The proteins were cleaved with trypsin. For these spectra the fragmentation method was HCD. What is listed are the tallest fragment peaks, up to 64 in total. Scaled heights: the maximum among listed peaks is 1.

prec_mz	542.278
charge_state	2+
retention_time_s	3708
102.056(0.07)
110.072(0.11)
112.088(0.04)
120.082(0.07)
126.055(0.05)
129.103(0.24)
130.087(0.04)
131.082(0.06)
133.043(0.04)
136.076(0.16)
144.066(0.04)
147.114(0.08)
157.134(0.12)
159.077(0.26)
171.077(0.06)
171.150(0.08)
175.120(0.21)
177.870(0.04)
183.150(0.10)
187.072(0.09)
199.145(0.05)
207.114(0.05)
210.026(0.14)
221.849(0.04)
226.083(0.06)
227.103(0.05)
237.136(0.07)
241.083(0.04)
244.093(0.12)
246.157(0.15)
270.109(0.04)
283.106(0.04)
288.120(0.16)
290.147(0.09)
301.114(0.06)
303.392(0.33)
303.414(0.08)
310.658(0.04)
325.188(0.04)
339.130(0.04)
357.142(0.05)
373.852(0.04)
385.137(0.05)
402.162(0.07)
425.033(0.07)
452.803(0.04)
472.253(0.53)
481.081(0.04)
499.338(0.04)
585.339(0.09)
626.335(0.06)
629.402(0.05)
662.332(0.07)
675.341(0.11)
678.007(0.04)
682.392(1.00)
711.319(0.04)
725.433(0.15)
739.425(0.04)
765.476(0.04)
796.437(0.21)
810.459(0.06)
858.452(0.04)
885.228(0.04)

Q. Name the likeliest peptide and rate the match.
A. TGENPLPEAR
How sure: 0.99

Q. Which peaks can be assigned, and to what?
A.
- E immonium, 102.056
- R-NH3 immonium, 112.088
- a(2), 131.082
- b(2), 159.077
- y(1), 175.120
- int GE, 187.072
- int EN-H2O, 226.083
- int PE, 227.103
- int EN, 244.093
- y(2), 246.157
- b(3)-H2O, 270.109
- int GEN-H2O, 283.106
- b(3), 288.120
- int GEN, 301.114
- int NPL, 325.188
- b(4)-NH3, 385.137
- b(4), 402.162
- y(4), 472.253
- y(5), 585.339
- y(6), 682.392
- y(7), 796.437

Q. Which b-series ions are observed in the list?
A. b2, b3 and b4.

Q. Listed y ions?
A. y1, y2, y4, y5, y6 and y7.

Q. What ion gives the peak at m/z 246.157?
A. m/z 246.157 is y(2): the last 2 residues (AR), charge 1+.